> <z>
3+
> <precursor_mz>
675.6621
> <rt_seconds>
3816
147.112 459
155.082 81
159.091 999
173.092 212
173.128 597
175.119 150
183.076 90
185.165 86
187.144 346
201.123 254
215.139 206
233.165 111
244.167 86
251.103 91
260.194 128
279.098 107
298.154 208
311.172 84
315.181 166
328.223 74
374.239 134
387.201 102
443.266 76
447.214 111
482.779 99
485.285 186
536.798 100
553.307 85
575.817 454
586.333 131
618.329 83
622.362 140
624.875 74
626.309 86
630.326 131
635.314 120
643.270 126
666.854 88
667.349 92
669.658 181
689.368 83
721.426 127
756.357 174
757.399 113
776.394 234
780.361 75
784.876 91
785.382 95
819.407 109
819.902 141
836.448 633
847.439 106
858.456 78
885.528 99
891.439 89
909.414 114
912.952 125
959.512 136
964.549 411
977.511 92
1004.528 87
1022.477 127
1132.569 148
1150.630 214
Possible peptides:
* EAGLYREALEHLCTYEK (prob. 0.90)
Calculated mass: 2023.9673 Da; Precursor error: -1.4 ppm; Share of listed intensity explained: 21%; Backbone bonds with an ion: 7 of 16; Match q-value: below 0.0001; Protein: N-alpha-acetyltransferase 15, NatA auxiliary subunit (NAA15, Q9BXJ9); Protein positions: 202-218; Organism: Homo sapiens; Observed mass: 2023.964 Da; Order not shown by the fragments: E1-A2, G3-E7, A8-L9, C13-E16
Peaks accounted for: 147.11 is y_1, 643.27 is y_5, 756.36 is y_6, 447.21 is y_7^2+, 1022.48 is y_8, 912.95 is y_15^2+, 819.41 is b_7, 1132.57 is b_10, 635.31 is b_11^2+, 183.08 is b_2-18, 626.31 is b_11-18^2+, 784.88 is b_14-18^2+, 785.38 is b_14-17^2+, 173.09 is a_2, 669.66 is parent-18^3+
Apparently also in the isolation window: SLWKDVTFNLK, 2+, precursor 675.87. Ions: 201.12 is b_2, 260.19 is y_2, 374.24 is y_3, 387.20 is b_3, 630.33 is b_5, 721.43 is y_6, 836.45 is y_7, 964.55 is y_8, 977.51 is b_8, 1150.63 is y_9

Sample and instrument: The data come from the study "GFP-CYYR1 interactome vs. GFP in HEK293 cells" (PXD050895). The specimen is from Homo sapiens. Experimental condition: strain: HEK293; material: cell lysate; extract: GFP-Trap affinity pull-down. Proteins were digested with trypsin. Instrument: Q Exactive HF-X (fragmentation by HCD).